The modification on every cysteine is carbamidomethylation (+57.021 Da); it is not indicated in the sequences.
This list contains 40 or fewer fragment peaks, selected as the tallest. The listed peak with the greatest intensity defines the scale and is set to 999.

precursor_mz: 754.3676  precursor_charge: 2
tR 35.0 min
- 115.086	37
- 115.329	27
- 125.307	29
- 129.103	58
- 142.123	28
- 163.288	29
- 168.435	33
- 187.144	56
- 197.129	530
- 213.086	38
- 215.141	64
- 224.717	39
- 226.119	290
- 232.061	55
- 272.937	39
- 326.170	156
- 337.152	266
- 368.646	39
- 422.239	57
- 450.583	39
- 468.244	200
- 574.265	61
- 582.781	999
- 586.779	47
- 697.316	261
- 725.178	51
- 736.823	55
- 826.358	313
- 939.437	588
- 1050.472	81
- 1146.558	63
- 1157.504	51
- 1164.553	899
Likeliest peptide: LTQ[+0.9840]PQLENDSYAK
Estimated confidence: 99%
Modifications: deamidation on Q3
Calculated mass: 1506.7202 Da
Error: +0.3 ppm
Bonds covered: 6 of 12
Observed mass: 1506.721 Da
Order not shown by the fragments: L1-T2, P4-Q5, N8-D9, S10-K13
Assignments: 129.103 y1-H2O; 187.144 a2; 197.129 b2-H2O; 215.141 b2; 226.119 internal-PQ; 326.170 b3-H2O; 468.244 y4; 574.265 y10-NH3++; 582.781 y10++; 697.316 y6; 826.358 y7; 939.437 y8; 1050.472 y9-NH3; 1164.553 y10

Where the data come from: The sample is from Homo sapiens. Enzyme used for proteolysis: trypsin. Fragmentation was carried out by HCD.